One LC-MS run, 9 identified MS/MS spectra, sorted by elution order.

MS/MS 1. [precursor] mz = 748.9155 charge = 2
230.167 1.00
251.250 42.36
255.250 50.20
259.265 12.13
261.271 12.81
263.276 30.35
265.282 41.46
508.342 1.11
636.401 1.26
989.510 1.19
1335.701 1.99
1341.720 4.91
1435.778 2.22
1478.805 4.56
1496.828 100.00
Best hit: [+304.2071]-GEGAQNQGK[+304.2071]
Confidence in the match: 90%
Mods: a TMTpro tag on the N-terminus and a TMTpro tag on K9 | Chemical formula: C50[13C]14H107N15[15N]4O21 | Theoretical neutral mass: 1495.8240 Da | Mass error: -5.0 ppm
Peak assignments: 508.342 is y2, 636.401 is y3, 989.510 is b7, 1496.828 is parent

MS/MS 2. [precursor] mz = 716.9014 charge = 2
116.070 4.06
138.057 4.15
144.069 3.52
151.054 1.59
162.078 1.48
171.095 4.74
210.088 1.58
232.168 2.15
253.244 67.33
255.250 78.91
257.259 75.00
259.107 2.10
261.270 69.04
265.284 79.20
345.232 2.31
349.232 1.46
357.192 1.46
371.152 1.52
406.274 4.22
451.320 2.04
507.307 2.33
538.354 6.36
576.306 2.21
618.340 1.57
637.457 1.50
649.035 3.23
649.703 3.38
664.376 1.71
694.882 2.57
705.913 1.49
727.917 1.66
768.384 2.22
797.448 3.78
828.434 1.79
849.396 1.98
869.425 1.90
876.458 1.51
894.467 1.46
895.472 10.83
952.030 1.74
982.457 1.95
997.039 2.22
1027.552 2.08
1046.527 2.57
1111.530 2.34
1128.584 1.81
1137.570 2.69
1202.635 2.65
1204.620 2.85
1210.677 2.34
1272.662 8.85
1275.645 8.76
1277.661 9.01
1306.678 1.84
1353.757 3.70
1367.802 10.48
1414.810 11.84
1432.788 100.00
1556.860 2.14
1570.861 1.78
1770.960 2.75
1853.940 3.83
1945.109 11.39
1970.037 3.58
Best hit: [+304.2071]-TTEC[+57.0215]VSK[+304.2071]
Confidence in the match: 90%
Mods: a TMTpro tag on the N-terminus, carbamidomethylation on C4 and a TMTpro tag on K7 | Chemical formula: C48[13C]14H107N11[15N]4O20S | Theoretical neutral mass: 1431.7889 Da | Mass error: -0.4 ppm | Taxon: Cricetulus griseus
Peak assignments: 451.320 is y1, 538.354 is y2, 797.448 is y4, 1027.552 is y6, 507.307 is b2, 618.340 is b3-H2O, 1432.788 is parent

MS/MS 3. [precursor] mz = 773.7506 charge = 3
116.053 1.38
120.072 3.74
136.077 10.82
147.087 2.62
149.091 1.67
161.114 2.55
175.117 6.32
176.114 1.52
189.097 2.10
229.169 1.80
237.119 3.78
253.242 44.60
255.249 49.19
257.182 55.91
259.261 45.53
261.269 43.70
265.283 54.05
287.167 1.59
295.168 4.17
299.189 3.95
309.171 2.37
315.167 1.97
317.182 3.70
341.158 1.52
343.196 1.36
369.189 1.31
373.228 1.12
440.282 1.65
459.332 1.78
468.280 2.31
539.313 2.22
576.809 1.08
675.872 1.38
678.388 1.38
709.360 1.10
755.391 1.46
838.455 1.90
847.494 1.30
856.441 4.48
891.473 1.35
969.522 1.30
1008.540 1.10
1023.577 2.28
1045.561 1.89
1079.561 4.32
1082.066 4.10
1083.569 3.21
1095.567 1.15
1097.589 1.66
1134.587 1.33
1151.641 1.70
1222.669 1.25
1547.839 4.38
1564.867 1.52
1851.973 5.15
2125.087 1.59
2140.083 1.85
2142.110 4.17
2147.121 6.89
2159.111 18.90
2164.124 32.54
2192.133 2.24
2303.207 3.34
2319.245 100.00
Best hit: [+304.2071]-YASETLQAQSEEAK[+304.2071]R
Confidence in the match: 90%
Mods: a TMTpro tag on the N-terminus and a TMTpro tag on K14 | Chemical formula: C87[13C]14H165N23[15N]4O34 | Theoretical neutral mass: 2318.2363 Da | Mass error: -2.7 ppm | Taxon: Cricetulus griseus
Peak assignments: 175.117 is y1, 1023.577 is y6, 1151.641 is y7, 1222.669 is y8, 675.872 is y9++, 1564.867 is y11, 1851.973 is y14, 468.280 is b1, 539.313 is b2, 755.391 is b4, 856.441 is b5, 969.522 is b6, 1097.589 is b7, 1547.839 is y11-NH3, 838.455 is y12-H2O++, 1079.561 is b7-H2O, 440.282 is a1, 2319.245 is parent, 136.077 is immonium Y

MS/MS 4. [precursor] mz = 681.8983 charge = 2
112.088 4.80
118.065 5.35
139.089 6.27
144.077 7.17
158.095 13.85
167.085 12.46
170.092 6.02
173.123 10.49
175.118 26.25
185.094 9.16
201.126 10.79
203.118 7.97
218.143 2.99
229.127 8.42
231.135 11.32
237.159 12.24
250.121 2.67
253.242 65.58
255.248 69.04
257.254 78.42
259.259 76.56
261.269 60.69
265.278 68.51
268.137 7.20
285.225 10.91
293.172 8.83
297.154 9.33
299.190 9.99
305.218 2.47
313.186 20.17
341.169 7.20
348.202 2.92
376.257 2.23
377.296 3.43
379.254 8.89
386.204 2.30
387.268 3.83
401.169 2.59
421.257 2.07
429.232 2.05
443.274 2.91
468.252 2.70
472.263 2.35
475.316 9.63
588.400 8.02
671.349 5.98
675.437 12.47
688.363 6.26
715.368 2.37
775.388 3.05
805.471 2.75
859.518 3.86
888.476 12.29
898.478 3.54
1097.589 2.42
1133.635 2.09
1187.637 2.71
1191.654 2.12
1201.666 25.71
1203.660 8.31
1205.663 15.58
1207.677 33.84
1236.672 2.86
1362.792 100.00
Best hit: [+304.2071]-AVISPSTVER
Confidence in the match: 90%
Mods: a TMTpro tag on the N-terminus | Chemical formula: C53[13C]7H104N14[15N]2O19 | Theoretical neutral mass: 1361.7839 Da | Mass error: -1.4 ppm | Taxon: Cricetulus griseus
Peak assignments: 175.118 is y1, 688.363 is y6, 775.388 is y7, 888.476 is y8, 376.257 is b1, 475.316 is b2, 588.400 is b3, 675.437 is b4, 859.518 is b6, 158.095 is y1-NH3, 386.204 is y3-NH3, 671.349 is y6-NH3, 1362.792 is parent, 112.088 is immonium R-NH3

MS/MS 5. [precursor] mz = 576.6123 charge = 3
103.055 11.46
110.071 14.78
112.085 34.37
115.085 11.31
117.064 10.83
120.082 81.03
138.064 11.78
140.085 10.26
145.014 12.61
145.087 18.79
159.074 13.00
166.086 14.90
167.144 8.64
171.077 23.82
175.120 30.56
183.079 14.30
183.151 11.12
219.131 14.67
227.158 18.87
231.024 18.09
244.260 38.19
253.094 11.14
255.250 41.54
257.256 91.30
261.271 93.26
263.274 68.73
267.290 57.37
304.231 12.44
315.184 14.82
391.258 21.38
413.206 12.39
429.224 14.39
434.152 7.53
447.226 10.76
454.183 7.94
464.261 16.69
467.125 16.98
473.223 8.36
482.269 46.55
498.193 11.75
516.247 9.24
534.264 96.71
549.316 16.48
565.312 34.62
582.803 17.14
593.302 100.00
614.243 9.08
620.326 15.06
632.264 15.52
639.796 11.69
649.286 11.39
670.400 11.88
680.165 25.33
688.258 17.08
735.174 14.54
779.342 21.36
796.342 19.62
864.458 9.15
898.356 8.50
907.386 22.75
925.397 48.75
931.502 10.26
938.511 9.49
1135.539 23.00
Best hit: [+304.2071]-C[+57.0215]QPIEFDSTGNR
Confidence in the match: 99%
Mods: a TMTpro tag on the N-terminus and carbamidomethylation on C1 | Chemical formula: C66[13C]7H115N19[15N]2O25S | Theoretical neutral mass: 1726.8269 Da | Mass error: -6.9 ppm
Peak assignments: 175.120 is y1, 145.087 is y2++, 447.226 is y4, 534.264 is y5, 649.286 is y6, 925.397 is y8, 1135.539 is y10, 593.302 is b2, 429.224 is y4-H2O, 516.247 is y5-H2O, 632.264 is y6-NH3, 779.342 is y7-NH3, 907.386 is y8-H2O, 565.312 is a2, 120.082 is immonium F

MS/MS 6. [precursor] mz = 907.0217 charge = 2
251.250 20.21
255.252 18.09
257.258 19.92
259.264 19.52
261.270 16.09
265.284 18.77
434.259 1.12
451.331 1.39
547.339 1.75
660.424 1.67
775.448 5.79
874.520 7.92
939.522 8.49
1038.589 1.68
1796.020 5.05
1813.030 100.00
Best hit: [+304.2071]-ELLDVPNNYK[+304.2071]
Confidence in the match: 90%
Mods: a TMTpro tag on the N-terminus and a TMTpro tag on K10 | Chemical formula: C70[13C]14H135N15[15N]4O24 | Theoretical neutral mass: 1812.0278 Da | Mass error: +0.6 ppm | Taxon: Cricetulus griseus
Peak assignments: 939.522 is y5, 1038.589 is y6, 434.259 is b1, 547.339 is b2, 660.424 is b3, 775.448 is b4, 874.520 is b5, 1813.030 is parent

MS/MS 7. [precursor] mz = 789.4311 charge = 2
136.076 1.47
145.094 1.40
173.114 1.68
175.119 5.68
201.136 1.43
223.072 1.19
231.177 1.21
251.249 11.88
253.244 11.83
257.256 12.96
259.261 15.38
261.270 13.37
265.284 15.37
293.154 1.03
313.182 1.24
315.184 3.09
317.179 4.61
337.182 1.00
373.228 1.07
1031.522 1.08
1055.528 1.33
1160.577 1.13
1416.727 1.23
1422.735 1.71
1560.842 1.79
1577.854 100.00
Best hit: [+304.2071]-LEQETAQWLR
Confidence in the match: 90%
Mods: a TMTpro tag on the N-terminus | Chemical formula: C64[13C]7H113N17[15N]2O21 | Theoretical neutral mass: 1576.8534 Da | Mass error: -3.6 ppm | Taxon: Cricetulus griseus
Peak assignments: 175.119 is y1, 1031.522 is y8, 1160.577 is y9, 1577.854 is parent

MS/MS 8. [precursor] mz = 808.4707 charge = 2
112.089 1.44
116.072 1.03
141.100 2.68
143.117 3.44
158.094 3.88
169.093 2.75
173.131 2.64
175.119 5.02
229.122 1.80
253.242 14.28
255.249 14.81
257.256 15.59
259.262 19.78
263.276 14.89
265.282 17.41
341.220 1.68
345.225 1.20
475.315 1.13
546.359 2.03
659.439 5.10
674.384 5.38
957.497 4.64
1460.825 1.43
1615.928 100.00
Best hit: [+304.2071]-GIALPADTVEGLR
Confidence in the match: 90%
Mods: a TMTpro tag on the N-terminus | Chemical formula: C65[13C]7H123N17[15N]2O22 | Theoretical neutral mass: 1614.9266 Da | Mass error: +0.2 ppm | Taxon: Cricetulus griseus
Peak assignments: 175.119 is y1, 345.225 is y3, 674.384 is y6, 957.497 is y9, 475.315 is b2, 546.359 is b3, 659.439 is b4, 158.094 is y1-NH3, 1615.928 is parent

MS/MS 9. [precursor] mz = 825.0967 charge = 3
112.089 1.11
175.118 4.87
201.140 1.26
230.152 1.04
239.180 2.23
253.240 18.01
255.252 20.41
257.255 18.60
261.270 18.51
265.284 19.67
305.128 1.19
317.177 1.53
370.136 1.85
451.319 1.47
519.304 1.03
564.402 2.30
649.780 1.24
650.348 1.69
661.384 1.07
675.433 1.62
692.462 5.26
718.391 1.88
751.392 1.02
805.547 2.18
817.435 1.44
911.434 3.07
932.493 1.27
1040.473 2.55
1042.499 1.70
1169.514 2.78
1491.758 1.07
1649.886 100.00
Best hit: [+304.2071]-VDMTC[+57.0215]EEEEQLLQLK[+304.2071]
Confidence in the match: 90%
Mods: a TMTpro tag on the N-terminus, carbamidomethylation on C5 and a TMTpro tag on K15 | Chemical formula: C93[13C]14H179N21[15N]4O36S2 | Theoretical neutral mass: 2472.2737 Da | Mass error: -2.2 ppm | Taxon: Cricetulus griseus
Peak assignments: 451.319 is y1, 564.402 is y2, 692.462 is y3, 805.547 is y4, 519.304 is b2, 650.348 is b3, 751.392 is b4, 911.434 is b5, 1040.473 is b6, 1169.514 is b7, 675.433 is y3-NH3

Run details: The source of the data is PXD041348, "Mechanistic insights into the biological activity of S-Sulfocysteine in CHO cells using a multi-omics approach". The sample derives from Cricetulus griseus. The digestion used trypsin. Measured on timsTOF Pro.